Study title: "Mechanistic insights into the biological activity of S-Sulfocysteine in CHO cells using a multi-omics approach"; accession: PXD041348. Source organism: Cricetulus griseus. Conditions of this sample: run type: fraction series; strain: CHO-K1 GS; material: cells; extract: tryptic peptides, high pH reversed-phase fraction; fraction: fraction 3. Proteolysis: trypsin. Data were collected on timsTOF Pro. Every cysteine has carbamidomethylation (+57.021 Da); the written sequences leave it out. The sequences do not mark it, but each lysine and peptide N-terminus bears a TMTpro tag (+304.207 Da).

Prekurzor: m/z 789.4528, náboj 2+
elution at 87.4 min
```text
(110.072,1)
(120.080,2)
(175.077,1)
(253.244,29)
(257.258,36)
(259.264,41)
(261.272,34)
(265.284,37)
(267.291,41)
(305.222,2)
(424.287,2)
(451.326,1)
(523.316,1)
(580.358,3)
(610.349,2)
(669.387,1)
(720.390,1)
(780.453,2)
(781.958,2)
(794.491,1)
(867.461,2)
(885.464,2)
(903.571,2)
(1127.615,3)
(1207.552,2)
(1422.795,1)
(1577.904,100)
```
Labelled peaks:
451.33 → y1+
580.36 → y2+
794.49 → y4+
523.32 → b2+
610.35 → b3+
885.46 → b6+
867.46 → b6-H2O+
424.29 → a1+
780.45 → prec-H2O++
1577.90 → prec+
120.08 → imm. F
Possible identities:
1. FASSSTLEK	fairly confident, 90%
Chemical formula: C58[13C]14H118N12[15N]4O22
Error: -3.0 ppm
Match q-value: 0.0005
Measured neutral mass: 1576.891 Da
Specificity: one end was not made by the enzyme
Order taken from the database: F1-A2